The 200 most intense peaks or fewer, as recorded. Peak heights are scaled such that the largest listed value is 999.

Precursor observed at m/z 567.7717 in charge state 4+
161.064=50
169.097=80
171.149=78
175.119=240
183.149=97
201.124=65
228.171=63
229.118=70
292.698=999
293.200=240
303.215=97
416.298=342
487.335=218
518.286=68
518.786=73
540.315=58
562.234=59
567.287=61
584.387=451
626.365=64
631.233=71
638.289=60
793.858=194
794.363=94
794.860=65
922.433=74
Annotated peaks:
y1: 175.12
y2: 303.22
y3: 416.30
y4: 487.34
y5: 584.39
y5++: 292.70
b2: 228.17
b14+++: 562.23
y16-H3PO4++: 922.43
b14-H3PO4++: 793.86
PA internal: 169.10
VE-CO internal: 201.12
VE internal: 229.12
y5++ 13C: 293.20
b14-H3PO4++ 13C: 794.36
b14-H3PO4++ 13C2: 794.86
Peptide candidates:
#1 KVVEEEEIHS(+79.97)HGDDPALKR, probability 0.90
Mods: phosphorylation on S10 | Calculated mass: 2267.0583 Da | Error: -0.3 ppm | Bond coverage: 6 of 18 | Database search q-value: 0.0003

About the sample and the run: The material is from Caenorhabditis elegans. Experimental condition: material: whole animals, neuronal proteins labelled by TurboID; genotype: pan-neuronal pkc-1(A160E) gain of function; pan-neuronal TurboID; time: young adult; extract: streptavidin-enriched proteins, phosphopeptides. Proteolytic enzyme: trypsin. The spectra come from Q Exactive HF, and fragmentation was by HCD.